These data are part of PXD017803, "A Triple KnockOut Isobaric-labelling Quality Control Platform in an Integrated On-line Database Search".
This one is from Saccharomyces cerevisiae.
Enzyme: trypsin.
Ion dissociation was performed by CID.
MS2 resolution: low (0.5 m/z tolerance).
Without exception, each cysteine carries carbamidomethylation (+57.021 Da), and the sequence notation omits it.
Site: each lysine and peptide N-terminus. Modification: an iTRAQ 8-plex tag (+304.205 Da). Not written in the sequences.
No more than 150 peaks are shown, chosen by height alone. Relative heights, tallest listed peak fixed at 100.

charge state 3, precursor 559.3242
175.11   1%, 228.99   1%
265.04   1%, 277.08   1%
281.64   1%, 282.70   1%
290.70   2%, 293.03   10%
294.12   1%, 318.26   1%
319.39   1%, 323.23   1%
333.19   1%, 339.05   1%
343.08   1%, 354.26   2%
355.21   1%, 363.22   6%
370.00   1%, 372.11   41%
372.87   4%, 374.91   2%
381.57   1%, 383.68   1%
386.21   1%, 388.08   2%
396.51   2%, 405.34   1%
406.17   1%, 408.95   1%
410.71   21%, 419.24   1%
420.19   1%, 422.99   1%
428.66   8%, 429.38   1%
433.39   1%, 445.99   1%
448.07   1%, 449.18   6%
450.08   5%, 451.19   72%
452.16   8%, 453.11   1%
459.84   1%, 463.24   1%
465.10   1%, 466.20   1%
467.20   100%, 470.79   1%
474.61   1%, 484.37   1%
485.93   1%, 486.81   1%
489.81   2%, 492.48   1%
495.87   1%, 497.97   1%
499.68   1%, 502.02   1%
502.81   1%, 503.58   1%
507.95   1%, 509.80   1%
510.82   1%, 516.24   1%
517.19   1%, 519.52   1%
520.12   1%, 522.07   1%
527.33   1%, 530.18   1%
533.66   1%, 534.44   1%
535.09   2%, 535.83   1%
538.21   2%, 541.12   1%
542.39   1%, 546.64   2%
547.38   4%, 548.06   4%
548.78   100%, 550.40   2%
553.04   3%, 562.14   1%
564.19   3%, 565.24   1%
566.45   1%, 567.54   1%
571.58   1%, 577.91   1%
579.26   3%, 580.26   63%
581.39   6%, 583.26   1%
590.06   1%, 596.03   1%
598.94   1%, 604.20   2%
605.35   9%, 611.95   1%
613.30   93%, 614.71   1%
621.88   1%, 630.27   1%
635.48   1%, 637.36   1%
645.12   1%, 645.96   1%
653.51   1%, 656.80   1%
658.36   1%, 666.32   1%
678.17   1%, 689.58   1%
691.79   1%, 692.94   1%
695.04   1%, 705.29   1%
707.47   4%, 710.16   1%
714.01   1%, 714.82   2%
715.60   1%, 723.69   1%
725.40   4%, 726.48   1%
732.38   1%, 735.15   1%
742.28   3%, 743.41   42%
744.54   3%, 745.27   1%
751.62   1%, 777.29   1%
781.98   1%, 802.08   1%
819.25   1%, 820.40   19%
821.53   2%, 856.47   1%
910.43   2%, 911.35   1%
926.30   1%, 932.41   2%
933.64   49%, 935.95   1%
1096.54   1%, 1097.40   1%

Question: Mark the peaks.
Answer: 451.19 y1; 580.26 y2; 290.70 y2(2+); 743.41 y3; 372.11 y3(2+); 428.66 y4(2+); 707.47 b3; 820.40 b4; 410.71 b4(2+); 933.64 b5; 467.20 b5(2+); 548.78 b6(2+); 613.30 b7(2+); 725.40 y3-H2O; 452.16 y1+i; 581.39 y2+i; 726.48 y3-H2O+i; 744.54 y3+i; 821.53 b4+i

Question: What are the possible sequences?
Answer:
#1 ICELLYEK [0.99]

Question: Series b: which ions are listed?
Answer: b3, b4, b5, b6 and b7.

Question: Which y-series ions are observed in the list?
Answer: y1, y2, y3 and y4.

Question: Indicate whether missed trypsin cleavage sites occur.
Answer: Missed cleavages: none.